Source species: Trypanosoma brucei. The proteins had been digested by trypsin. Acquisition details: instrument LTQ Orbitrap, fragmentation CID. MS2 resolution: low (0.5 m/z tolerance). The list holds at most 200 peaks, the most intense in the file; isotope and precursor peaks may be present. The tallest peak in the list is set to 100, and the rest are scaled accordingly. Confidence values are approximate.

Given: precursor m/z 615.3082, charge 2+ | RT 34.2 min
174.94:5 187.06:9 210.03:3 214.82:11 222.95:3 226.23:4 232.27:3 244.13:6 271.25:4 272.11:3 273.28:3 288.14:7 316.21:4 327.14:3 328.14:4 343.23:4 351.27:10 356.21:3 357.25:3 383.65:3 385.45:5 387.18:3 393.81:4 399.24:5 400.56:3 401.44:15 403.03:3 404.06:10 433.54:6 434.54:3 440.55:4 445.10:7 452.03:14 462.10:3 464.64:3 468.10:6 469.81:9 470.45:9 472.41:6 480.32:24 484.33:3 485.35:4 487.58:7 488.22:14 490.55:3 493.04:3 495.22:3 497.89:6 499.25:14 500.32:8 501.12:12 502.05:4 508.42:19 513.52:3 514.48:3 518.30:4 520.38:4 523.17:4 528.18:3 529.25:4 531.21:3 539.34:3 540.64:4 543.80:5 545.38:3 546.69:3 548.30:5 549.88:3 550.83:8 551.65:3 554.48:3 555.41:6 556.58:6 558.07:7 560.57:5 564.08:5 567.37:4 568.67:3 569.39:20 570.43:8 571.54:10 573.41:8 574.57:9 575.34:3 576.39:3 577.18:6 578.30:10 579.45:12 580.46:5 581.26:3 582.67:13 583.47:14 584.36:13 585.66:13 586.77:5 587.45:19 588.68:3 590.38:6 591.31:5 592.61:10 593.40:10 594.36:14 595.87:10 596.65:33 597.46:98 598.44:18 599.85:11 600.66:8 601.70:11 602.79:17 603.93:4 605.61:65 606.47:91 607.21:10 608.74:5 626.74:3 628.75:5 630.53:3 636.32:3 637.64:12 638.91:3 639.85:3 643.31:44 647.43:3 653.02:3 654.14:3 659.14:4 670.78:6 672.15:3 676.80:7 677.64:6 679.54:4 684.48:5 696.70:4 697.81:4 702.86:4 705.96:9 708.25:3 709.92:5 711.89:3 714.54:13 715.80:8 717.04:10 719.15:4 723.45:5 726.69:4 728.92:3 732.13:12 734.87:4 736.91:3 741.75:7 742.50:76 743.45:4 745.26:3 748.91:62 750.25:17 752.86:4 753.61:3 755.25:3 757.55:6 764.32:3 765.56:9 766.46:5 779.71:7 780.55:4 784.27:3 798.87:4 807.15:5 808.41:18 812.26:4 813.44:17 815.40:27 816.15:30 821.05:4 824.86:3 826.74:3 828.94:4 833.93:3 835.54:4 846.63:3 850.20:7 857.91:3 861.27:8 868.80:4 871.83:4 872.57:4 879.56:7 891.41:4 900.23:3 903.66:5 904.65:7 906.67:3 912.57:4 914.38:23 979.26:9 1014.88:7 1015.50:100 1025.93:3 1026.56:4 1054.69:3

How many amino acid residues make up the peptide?
A total of 11 residues.

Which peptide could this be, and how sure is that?
- TITTAVYEM[Oxidation]GK: 99%

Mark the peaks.
187.06 a2 or y2-NH3, 316.21 b3, 351.27 y3, 480.32 y4, 488.22 b5, 508.42 y9^2+, 569.39 b6-H2O, 570.43 b6-H2O M+1, 587.45 b6, 606.47 precursor-H2O^2+, 643.31 y5, 742.50 y6, 743.45 y6 M+1, 750.25 b7, 813.44 y7, 879.56 b8, 914.38 y8, 1015.50 y9, 1026.56 b9

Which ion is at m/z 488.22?
m/z 488.22: b5, the first 5 residues (TITTA), charge 1+.

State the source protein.
Cytoplasmic dynein 2 heavy chain 1 (Tb11.02.0030, Q386R7), residues 2238 to 2248.

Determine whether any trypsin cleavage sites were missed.
Missed cleavages: none.

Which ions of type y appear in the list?
y3, y4, y5, y6, y7, y8 and y9.